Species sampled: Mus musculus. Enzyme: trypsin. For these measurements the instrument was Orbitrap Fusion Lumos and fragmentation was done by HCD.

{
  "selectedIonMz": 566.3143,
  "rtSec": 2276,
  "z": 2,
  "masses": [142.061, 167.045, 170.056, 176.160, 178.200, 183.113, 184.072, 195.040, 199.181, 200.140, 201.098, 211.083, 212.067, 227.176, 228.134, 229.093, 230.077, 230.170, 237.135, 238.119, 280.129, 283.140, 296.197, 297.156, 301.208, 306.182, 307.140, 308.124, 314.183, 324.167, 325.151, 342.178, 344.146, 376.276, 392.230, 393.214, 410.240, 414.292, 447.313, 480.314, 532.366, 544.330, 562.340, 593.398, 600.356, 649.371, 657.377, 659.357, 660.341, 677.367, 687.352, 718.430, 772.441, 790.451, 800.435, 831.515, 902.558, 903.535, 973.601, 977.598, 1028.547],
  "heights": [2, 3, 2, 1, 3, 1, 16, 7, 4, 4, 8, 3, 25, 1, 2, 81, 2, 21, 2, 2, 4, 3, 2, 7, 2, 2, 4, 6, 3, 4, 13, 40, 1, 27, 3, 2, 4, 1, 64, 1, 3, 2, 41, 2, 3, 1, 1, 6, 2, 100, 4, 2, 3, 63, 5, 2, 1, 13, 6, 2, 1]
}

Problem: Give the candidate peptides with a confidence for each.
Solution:
#1 NNLIDDAK[+229.1629] (0.99)

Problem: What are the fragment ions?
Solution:
int LI-CO	199.181
int NL-CO	200.140
a2	201.098
b2-H2O	211.083
b2-NH3	212.067
int LI	227.176
int NL	228.134
b2	229.093
cleaved tag	230.170
a3	314.183
b3-H2O	324.167
b3-NH3	325.151
b3	342.178
int IDD	344.146
y1	376.276
y2	447.313
y3-H2O	544.330
y3	562.340
y4-H2O	659.357
y4-NH3	660.341
y4	677.367
y5-H2O	772.441
y5	790.451
y6	903.535

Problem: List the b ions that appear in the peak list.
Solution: b2 and b3.

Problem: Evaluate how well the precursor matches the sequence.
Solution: From the calculated m/z, 566.3140, an error of +0.5 ppm follows.